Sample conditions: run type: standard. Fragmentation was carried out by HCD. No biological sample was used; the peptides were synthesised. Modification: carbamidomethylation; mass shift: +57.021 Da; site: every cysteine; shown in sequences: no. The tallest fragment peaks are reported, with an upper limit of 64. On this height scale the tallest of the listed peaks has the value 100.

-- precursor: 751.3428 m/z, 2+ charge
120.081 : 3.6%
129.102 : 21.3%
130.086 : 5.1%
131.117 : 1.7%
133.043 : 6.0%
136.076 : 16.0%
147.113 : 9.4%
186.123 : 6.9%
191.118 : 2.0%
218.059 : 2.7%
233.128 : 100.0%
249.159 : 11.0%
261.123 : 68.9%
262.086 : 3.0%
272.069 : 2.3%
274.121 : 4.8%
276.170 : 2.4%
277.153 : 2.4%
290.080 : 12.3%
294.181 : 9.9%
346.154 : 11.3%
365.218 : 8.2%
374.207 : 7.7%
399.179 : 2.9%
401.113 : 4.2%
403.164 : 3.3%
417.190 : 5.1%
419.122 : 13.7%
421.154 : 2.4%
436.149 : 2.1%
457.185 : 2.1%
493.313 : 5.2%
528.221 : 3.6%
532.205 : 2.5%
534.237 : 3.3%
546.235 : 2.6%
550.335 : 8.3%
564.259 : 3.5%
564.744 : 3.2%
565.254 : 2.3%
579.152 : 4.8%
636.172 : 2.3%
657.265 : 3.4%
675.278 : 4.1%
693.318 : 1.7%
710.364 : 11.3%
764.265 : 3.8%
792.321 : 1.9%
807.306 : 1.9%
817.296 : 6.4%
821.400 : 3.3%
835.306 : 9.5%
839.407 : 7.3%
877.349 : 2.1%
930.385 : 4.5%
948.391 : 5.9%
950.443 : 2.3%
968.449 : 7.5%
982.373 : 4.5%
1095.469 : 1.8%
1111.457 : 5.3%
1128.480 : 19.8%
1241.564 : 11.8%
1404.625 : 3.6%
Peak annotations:
y1+ 147.113
y2+ 294.181
y3+ 365.218
y4+ 493.313
y5+ 550.335
y6+ 710.364
y7+ 839.407
y8+ 968.449
y9+ 1128.480
y9++ 564.744
y10+ 1241.564
y11+ 1404.625
b2+ 261.123
b3+ 374.207
b4+ 534.237
b6+ 792.321
y1-H2O+ 129.102
y1-NH3+ 130.086
y2-H2O+ 276.170
y2-NH3+ 277.153
y7-H2O+ 821.400
y8-H2O+ 950.443
y9-NH3+ 1111.457
a2+ 233.128
internal GK 186.123
internal CG 218.059
internal CE-CO 262.086
internal CE-H2O 272.069
internal IC 274.121
internal CE 290.080
internal CGK 346.154
internal CEE-H2O 401.113
internal ICE 403.164
internal CGKA 417.190
internal CEE 419.122
internal ICEE 532.205
internal CEEC 579.152
Imm-F 120.081
Imm-C(cam) 133.043
Imm-Y 136.076
What it could be: {"PYICEECGKAFK": "99%"}
Precursor error: -2.0 ppm
Explained intensity: 83%
Bond coverage: 11 of 11